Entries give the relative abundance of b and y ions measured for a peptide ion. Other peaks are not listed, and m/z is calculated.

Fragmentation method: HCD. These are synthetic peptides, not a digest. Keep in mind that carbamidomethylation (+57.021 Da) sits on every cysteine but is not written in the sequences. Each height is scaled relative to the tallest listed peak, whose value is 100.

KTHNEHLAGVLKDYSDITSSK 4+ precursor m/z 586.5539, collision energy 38
BEGIN PEAKS
productMz 1256.637 | height 6 | annotation y11
productMz 1143.553 | height 12 | annotation y10
productMz 1015.458 | height 40 | annotation y9
productMz 931.474 | height 17 | annotation b8
productMz 904.950 | height 8 | annotation b16++
productMz 900.431 | height 25 | annotation y8
productMz 860.437 | height 16 | annotation b7
productMz 747.353 | height 37 | annotation b6
productMz 742.386 | height 14 | annotation y14++
productMz 737.368 | height 53 | annotation y7
productMz 705.355 | height 6 | annotation y19+++
productMz 678.356 | height 9 | annotation y12++
productMz 650.336 | height 30 | annotation y6
productMz 610.294 | height 6 | annotation b5
productMz 600.828 | height 11 | annotation b11++
productMz 572.280 | height 20 | annotation y10++
productMz 544.286 | height 34 | annotation b10++
productMz 535.309 | height 34 | annotation y5
productMz 495.259 | height 22 | annotation y14+++
productMz 494.752 | height 59 | annotation b9++
productMz 481.252 | height 5 | annotation b4
productMz 466.241 | height 27 | annotation b8++
productMz 430.722 | height 29 | annotation b7++
productMz 422.225 | height 83 | annotation y4
productMz 374.180 | height 50 | annotation b6++
productMz 367.209 | height 6 | annotation b3
productMz 330.170 | height 6 | annotation b9+++
productMz 321.177 | height 74 | annotation y3
productMz 268.158 | height 5 | annotation y5++
productMz 234.145 | height 60 | annotation y2
productMz 230.150 | height 11 | annotation b2
productMz 147.113 | height 100 | annotation y1
END PEAKS

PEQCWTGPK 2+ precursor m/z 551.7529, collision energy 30
BEGIN PEAKS
productMz 1005.446 | height 70 | annotation y8
productMz 876.403 | height 100 | annotation y7
productMz 748.345 | height 39 | annotation y6
productMz 588.314 | height 22 | annotation y5
productMz 515.192 | height 5 | annotation b4
productMz 438.705 | height 8 | annotation y7++
productMz 402.235 | height 20 | annotation y4
productMz 355.161 | height 20 | annotation b3
productMz 301.187 | height 28 | annotation y3
productMz 244.166 | height 18 | annotation y2
productMz 227.103 | height 67 | annotation b2
productMz 147.113 | height 20 | annotation y1
END PEAKS

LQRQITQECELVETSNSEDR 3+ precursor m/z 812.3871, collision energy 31
BEGIN PEAKS
productMz 1286.616 | height 14 | annotation b10
productMz 1157.573 | height 6 | annotation b9
productMz 1149.538 | height 17 | annotation y10
productMz 1036.454 | height 52 | annotation y9
productMz 1019.455 | height 7 | annotation y17++
productMz 997.543 | height 22 | annotation b8
productMz 937.386 | height 100 | annotation y8
productMz 868.500 | height 14 | annotation b7
productMz 808.343 | height 62 | annotation y7
productMz 740.441 | height 15 | annotation b6
productMz 707.295 | height 29 | annotation y6
productMz 700.354 | height 8 | annotation b11++
productMz 643.812 | height 18 | annotation b10++
productMz 639.394 | height 29 | annotation b5
productMz 620.263 | height 15 | annotation y5
productMz 579.290 | height 7 | annotation b9++
productMz 526.310 | height 5 | annotation b4
productMz 506.221 | height 11 | annotation y4
productMz 499.275 | height 7 | annotation b8++
productMz 434.754 | height 4 | annotation b7++
productMz 419.188 | height 4 | annotation y3
productMz 398.251 | height 8 | annotation b3
productMz 290.146 | height 12 | annotation y2
productMz 242.150 | height 7 | annotation b2
productMz 175.119 | height 32 | annotation y1
END PEAKS

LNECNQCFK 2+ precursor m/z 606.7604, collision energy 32
BEGIN PEAKS
productMz 1099.430 | height 47 | annotation y8
productMz 1066.408 | height 2 | annotation b8
productMz 985.387 | height 100 | annotation y7
productMz 856.344 | height 86 | annotation y6
productMz 759.309 | height 1 | annotation b6
productMz 696.313 | height 59 | annotation y5
productMz 582.270 | height 21 | annotation y4
productMz 550.218 | height 6 | annotation y8++
productMz 517.208 | height 1 | annotation b4
productMz 493.197 | height 2 | annotation y7++
productMz 454.212 | height 53 | annotation y3
productMz 428.676 | height 5 | annotation y6++
productMz 357.177 | height 24 | annotation b3
productMz 294.181 | height 28 | annotation y2
productMz 228.134 | height 60 | annotation b2
productMz 147.113 | height 29 | annotation y1
END PEAKS

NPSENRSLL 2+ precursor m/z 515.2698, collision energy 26
BEGIN PEAKS
productMz 915.489 | height 7 | annotation y8
productMz 898.438 | height 8 | annotation b8
productMz 818.437 | height 44 | annotation y7
productMz 785.354 | height 7 | annotation b7
productMz 731.405 | height 28 | annotation y6
productMz 698.322 | height 1 | annotation b6
productMz 602.362 | height 20 | annotation y5
productMz 488.319 | height 3 | annotation y4
productMz 458.248 | height 100 | annotation y8++
productMz 449.723 | height 14 | annotation b8++
productMz 428.178 | height 2 | annotation b4
productMz 409.722 | height 3 | annotation y7++
productMz 393.180 | height 7 | annotation b7++
productMz 332.218 | height 1 | annotation y3
productMz 299.135 | height 3 | annotation b3
productMz 245.186 | height 6 | annotation y2
productMz 212.103 | height 16 | annotation b2
productMz 132.102 | height 25 | annotation y1
END PEAKS

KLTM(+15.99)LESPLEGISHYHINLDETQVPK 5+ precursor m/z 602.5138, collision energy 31
BEGIN PEAKS
productMz 1293.680 | height 4 | annotation y11
productMz 1047.037 | height 8 | annotation y18++
productMz 1043.537 | height 11 | annotation y9
productMz 990.495 | height 22 | annotation y17++
productMz 929.494 | height 23 | annotation y8
productMz 926.967 | height 11 | annotation b16++
productMz 925.973 | height 18 | annotation y16++
productMz 897.463 | height 6 | annotation y15++
productMz 840.921 | height 11 | annotation y14++
productMz 819.428 | height 13 | annotation b7
productMz 816.410 | height 16 | annotation y7
productMz 797.405 | height 11 | annotation y13++
productMz 776.906 | height 4 | annotation b14++
productMz 759.722 | height 38 | annotation y20+++
productMz 732.396 | height 21 | annotation b6
productMz 731.717 | height 13 | annotation b19+++
productMz 730.711 | height 41 | annotation y19+++
productMz 728.875 | height 6 | annotation y12++
productMz 708.376 | height 3 | annotation b13++
productMz 701.383 | height 11 | annotation y6
productMz 698.360 | height 12 | annotation y18+++
productMz 660.666 | height 5 | annotation y17+++
productMz 647.344 | height 5 | annotation y11++
productMz 618.314 | height 7 | annotation b16+++
productMz 617.651 | height 4 | annotation y16+++
productMz 608.318 | height 2 | annotation b11++
productMz 603.353 | height 100 | annotation b5
productMz 572.340 | height 14 | annotation y5
productMz 490.269 | height 53 | annotation b4
productMz 465.251 | height 6 | annotation y8++
productMz 410.218 | height 11 | annotation b7++
productMz 366.702 | height 10 | annotation b6++
productMz 343.234 | height 20 | annotation y3
productMz 302.180 | height 2 | annotation b5++
productMz 245.638 | height 7 | annotation b4++
productMz 244.166 | height 99 | annotation y2
productMz 242.186 | height 9 | annotation b2
productMz 147.113 | height 16 | annotation y1
END PEAKS

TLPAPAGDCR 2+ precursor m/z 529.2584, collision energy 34
BEGIN PEAKS
productMz 843.378 | height 45 | annotation y8
productMz 746.325 | height 11 | annotation y7
productMz 675.288 | height 83 | annotation y6
productMz 578.235 | height 11 | annotation y5
productMz 507.198 | height 7 | annotation y4
productMz 478.735 | height 2 | annotation y9++
productMz 422.193 | height 22 | annotation y8++
productMz 373.666 | height 10 | annotation y7++
productMz 338.148 | height 100 | annotation y6++
productMz 335.150 | height 30 | annotation y2
productMz 312.192 | height 2 | annotation b3
productMz 215.139 | height 15 | annotation b2
productMz 175.119 | height 13 | annotation y1
END PEAKS